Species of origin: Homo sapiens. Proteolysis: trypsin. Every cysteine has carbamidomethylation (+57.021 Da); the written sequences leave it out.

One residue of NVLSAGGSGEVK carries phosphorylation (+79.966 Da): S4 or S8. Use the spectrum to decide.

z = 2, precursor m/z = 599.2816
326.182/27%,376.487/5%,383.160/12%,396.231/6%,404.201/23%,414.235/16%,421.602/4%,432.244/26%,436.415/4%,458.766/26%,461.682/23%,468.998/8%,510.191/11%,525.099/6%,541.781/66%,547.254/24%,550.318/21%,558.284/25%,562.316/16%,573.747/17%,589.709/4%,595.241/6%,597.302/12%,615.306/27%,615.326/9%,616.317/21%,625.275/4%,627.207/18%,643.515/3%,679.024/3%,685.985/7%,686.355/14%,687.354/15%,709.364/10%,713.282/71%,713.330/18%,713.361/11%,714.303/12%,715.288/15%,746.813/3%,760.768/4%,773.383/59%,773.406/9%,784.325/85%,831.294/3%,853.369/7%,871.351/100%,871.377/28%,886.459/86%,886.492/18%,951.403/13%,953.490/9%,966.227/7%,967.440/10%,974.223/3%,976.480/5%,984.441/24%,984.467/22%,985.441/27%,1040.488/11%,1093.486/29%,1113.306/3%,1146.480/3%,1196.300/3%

The peptide is NVLSAGGS(ph)GEVK, with the modification on S8. Placement on S8 fits y7 at 713.282 and y8 at 784.325; placement on S4 does not.

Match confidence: 0.99
Assignments:
432.244 y4
713.282 y7
784.325 y8
871.351 y9
984.441 y10
414.235 b4
558.284 y6-H3PO4
615.306 y7-H3PO4
686.355 y8-H3PO4
773.383 y9-H3PO4
886.459 y10-H3PO4
985.441 y10 M+1